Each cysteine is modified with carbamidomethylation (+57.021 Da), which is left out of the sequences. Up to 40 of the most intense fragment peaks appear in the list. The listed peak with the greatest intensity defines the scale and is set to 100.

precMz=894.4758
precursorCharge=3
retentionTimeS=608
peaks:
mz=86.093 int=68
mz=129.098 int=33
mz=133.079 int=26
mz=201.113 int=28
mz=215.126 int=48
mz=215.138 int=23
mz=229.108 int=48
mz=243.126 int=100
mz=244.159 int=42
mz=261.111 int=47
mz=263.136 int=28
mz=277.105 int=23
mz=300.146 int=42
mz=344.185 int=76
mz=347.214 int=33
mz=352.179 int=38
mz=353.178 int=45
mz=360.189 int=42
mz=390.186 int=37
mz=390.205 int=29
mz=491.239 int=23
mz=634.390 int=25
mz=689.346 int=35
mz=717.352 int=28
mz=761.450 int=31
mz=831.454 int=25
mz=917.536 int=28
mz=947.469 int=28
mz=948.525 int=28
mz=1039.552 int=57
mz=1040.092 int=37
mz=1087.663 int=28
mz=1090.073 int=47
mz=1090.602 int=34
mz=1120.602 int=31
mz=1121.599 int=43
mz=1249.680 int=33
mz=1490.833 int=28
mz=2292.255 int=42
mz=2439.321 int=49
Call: IEFLTPYVVEEIKGDASGVSSLSIK
Match probability: 90%
PTMs: none
Elemental formula: C122H197N27O40
Matched intensity: 28%
Bond coverage: 8 of 24
Observed mass: 2680.406 Da
Residues whose order the peaks leave open: I1-E2, P6-E10, E11-K13, G14-D15, A16-V19, S20-K25
Fragment ions: 215.14 (a2) | 390.21 (b3) | 634.39 (y6) | 717.35 (internal PYVVEE) | 948.53 (y10) | 1039.55 (y20++) | 1090.07 (y21++) | 1120.60 (y12) | 1121.60 (y12 iso1) | 1490.83 (y15) | 2292.26 (y22) | 2439.32 (y23)

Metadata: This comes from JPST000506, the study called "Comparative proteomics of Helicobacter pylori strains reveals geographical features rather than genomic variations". Protease for the digest: trypsin.